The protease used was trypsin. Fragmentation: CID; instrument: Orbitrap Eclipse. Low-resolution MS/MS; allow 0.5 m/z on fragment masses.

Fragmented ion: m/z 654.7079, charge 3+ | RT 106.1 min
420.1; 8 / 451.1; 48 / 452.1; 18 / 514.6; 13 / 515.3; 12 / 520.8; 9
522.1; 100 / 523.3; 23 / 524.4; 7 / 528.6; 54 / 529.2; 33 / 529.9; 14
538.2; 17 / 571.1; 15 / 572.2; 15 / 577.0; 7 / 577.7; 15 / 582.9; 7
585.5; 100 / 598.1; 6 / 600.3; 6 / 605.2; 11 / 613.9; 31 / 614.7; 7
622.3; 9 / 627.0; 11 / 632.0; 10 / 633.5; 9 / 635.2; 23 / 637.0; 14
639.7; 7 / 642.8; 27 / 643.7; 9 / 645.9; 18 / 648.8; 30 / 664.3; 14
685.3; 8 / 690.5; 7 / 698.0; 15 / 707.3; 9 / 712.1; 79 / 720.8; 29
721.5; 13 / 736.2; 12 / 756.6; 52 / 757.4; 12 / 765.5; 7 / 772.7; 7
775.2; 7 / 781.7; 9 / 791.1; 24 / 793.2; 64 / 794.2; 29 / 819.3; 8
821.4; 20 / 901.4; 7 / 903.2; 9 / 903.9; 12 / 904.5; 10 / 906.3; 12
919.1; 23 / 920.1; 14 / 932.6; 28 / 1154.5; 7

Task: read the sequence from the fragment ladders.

A precursor at m/z 654.7079 with charge 3+ means a neutral mass of 1961.102 Da.

y series from the C-terminal end, starting value H2O + H+ (19.018):
y1 451.1: +432.1 = K(+304.21)
y2 522.1: +71.0 = A
y3 635.2: +113.1 = L/I
y4 736.2: +101.0 = T
y5 793.2: +57.0 = G
y6 906.3: +113.1 = L/I
From the final y ion to the full peptide (MH+): 1055.8 = residues not identified by this step

b-ion ladder, read starting at the N-terminus, from a single proton (1.007):
b1 420.1: +419.1 = D with the terminal +304.21
b? 791.1: +371.0 = residues not identified by this step
b? 919.1: +128.0 = Q

Across the two ladders, b 919.1 to the complement of y 906.3: 137.7 = H

These singly charged ions give only part of the sequence: [TMTpro]-D{371.0}QHLGTLAK[TMTpro]. Mass does not tell L from I, so L stands for either.

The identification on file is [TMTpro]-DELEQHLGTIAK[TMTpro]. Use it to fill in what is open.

The gap of 371.0 is ELE, calculated 371.169.
Peptide mass: 1961.108 Da (calculated).

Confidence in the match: 99%
Peak identities: y1 (451.1) | y2 (522.1) | y3 (635.2) | y4 (736.2) | y5 (793.2) | y6 (906.3) | y10(2+) (707.3) | b1 (420.1) | b4 (791.1) | b5 (919.1) | b6(2+) (528.6) | b7(2+) (585.5) | b8(2+) (613.9) | b9(2+) (664.3) | b10(2+) (720.8) | b11(2+) (756.6) | y5-18 (775.2) | y8-17 (1154.5) | b5-18 (901.4) | prec-18(3+) (648.8) | y1 iso1 (452.1) | y2 iso1 (523.3) | y5 iso1 (794.2) | b5 iso1 (920.1)